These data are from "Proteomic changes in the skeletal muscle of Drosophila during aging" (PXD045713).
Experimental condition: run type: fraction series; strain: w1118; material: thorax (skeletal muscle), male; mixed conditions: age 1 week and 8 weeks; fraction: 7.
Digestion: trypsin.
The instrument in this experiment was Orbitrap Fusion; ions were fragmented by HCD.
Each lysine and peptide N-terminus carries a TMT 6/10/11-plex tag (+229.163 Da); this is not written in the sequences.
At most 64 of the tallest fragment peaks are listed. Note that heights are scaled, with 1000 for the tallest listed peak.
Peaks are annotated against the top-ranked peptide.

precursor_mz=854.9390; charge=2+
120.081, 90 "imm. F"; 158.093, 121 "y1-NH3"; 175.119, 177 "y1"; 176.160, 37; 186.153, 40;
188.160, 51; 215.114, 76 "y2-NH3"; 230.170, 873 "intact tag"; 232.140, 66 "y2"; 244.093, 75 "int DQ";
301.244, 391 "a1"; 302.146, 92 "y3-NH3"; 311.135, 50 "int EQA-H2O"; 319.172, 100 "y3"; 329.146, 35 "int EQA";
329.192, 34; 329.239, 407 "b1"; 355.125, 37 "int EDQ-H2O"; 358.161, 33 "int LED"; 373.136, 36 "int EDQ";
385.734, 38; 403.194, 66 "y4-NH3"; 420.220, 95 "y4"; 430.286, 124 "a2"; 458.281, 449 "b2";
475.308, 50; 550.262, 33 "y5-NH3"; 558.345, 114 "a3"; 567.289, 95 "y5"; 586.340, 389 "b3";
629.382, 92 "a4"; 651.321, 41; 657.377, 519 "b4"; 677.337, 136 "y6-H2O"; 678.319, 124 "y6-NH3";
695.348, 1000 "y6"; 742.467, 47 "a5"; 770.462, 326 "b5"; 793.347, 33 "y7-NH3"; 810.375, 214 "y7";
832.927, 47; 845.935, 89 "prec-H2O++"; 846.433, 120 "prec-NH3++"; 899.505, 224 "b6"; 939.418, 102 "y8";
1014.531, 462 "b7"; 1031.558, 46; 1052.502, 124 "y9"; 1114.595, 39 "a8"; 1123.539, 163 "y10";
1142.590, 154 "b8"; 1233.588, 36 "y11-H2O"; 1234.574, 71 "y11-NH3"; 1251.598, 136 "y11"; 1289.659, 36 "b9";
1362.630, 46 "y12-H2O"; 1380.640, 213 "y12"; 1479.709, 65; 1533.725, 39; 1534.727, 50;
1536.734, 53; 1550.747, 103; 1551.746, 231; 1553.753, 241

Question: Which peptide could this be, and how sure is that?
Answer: VEQALEDQFTSGR (confident, 99%)

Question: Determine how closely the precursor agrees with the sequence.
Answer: The deviation from the calculated m/z of 854.9388 is +0.2 ppm.